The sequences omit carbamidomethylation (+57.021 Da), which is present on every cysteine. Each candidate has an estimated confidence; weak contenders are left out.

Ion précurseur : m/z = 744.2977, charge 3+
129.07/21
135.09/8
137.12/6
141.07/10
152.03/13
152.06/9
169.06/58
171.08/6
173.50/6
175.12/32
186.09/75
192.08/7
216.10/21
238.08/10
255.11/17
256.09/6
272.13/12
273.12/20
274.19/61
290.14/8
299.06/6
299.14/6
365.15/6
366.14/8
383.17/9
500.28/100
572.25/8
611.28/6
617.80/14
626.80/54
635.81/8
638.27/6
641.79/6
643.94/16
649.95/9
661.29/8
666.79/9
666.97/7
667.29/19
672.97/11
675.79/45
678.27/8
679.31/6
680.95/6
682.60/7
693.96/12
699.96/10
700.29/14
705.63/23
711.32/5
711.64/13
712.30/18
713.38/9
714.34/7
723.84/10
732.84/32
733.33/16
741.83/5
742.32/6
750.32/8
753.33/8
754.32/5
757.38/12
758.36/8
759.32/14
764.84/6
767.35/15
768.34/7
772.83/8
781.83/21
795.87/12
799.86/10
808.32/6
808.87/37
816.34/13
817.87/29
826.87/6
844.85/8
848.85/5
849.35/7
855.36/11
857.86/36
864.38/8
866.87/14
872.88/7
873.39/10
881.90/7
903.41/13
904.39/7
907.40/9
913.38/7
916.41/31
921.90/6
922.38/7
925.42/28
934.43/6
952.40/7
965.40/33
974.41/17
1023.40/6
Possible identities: {"GQSQTS(+79.97)PDHRSDTSS(+79.97)PEVR": "85%", "GQSQTS(+79.97)PDHRSDTS(+79.97)SPEVR": "10%"}
Positional isomers that this scan does not fully resolve.
Modifications: phosphorylation on S6 and phosphorylation on S15
Share of listed intensity explained: 46%
Cleavages seen: 9 of 18
Protein: Serine/arginine repetitive matrix protein 2 (SRRM2, Q9UQ35)
Position in protein: 1059-1077
Taxon: Homo sapiens
Residues the ladder does not order: G1-Q2, Q4-S6, P7-D8, H9-D12, S14-S15, P16-E17
Assigned peaks, assuming the first: b2-NH3 at 169.06; y1 at 175.12; b2 at 186.09; int QS at 216.10; b3-H2O at 255.11; b3-NH3 at 256.09; b3 at 273.12; y2 at 274.19; b4-H2O at 383.17; y4 at 500.28; y11-H3PO4++ at 626.80; y11-H2O++ at 666.79; y11++ at 675.79; y17+++ at 682.60; precursor-H3PO4+++ at 711.64; y13-H3PO4++ at 732.84; y13-H3PO4++ 13C at 733.33; y6 at 754.32; y7-H3PO4 at 757.38; y13-H2O++ at 772.83; y13++ at 781.83; y14-H3PO4++ at 816.34; y7 at 855.36; y15-H3PO4++ at 866.87; y17-H3PO4++ at 974.41; y17++ at 1023.40

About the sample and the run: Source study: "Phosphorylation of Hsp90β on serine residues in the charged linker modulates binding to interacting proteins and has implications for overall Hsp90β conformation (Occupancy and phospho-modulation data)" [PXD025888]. The sample is from Homo sapiens. Instrument for these spectra: Orbitrap Fusion.